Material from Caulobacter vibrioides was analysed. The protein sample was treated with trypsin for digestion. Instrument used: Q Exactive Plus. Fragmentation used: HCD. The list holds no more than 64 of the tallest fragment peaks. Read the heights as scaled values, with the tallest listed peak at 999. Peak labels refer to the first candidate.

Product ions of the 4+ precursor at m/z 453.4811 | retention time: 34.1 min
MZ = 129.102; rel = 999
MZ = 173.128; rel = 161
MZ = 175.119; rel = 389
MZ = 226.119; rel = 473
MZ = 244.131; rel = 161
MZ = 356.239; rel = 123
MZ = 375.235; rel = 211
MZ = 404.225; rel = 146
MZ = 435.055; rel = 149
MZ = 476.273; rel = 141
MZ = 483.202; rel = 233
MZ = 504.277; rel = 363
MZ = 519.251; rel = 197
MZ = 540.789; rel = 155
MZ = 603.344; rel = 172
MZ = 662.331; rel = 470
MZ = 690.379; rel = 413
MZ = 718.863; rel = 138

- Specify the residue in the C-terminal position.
  Arginine (R)

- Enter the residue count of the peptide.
  It contains 16 residues.

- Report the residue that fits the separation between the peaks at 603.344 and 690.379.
  Subtraction gives 87.035, which matches the residue mass of serine (S) (87.032).

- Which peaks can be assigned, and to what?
  y1 (175.119) | y3 (375.235) | y4 (504.277) | y5 (603.344) | y6 (690.379) | y9++ (540.789) | y12++ (662.331) | y4-NH3++ (244.131)

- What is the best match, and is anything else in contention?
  {"MDKIGADFDKSVESIR": "almost certain, 99%"}

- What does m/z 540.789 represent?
  m/z: 540.789 | Ion: y9++ | Description: the last 9 residues (FDKSVESIR), charge 2+